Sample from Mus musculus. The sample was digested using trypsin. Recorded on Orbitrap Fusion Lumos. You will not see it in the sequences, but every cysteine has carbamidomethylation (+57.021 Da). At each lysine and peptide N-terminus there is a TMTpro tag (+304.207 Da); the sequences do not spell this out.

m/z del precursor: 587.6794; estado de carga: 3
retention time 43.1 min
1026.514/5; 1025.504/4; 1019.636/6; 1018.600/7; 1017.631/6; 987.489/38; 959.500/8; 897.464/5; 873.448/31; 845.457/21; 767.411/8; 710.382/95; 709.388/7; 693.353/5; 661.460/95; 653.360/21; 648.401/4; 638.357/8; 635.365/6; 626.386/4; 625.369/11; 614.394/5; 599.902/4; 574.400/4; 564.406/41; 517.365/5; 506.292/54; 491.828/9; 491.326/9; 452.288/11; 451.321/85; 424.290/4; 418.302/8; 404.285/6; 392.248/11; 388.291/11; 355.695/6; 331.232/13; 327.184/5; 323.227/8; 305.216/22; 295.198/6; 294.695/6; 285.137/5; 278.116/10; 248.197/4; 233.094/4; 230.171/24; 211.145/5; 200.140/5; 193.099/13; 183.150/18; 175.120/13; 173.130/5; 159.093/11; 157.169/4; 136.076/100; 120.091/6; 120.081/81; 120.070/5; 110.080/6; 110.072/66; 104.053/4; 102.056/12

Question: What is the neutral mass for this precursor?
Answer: The value is 1760.016 Da, the product of (m/z − 1.00728) and 3.

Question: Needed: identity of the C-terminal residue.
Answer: It is lysine (K).

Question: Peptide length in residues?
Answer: A total of 10 residues.

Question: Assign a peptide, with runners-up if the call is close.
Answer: SNFGYNIPLK
Estimated confidence: 99%
Also possible: none

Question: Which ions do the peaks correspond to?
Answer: 451.32 y1, 564.41 y2, 661.46 y3, 331.23 y3^2, 392.25 b1, 506.29 b2, 653.36 b3, 710.38 b4, 873.45 b5, 987.49 b6, 693.35 b4-NH3, 625.37 a3, 845.46 a5, 959.50 a6, 183.15 int. IP-CO, 211.15 int. IP, 278.12 int. YN, 120.08 immonium F, 136.08 immonium Y, 305.22 tag ion

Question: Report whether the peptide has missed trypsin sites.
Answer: No, none.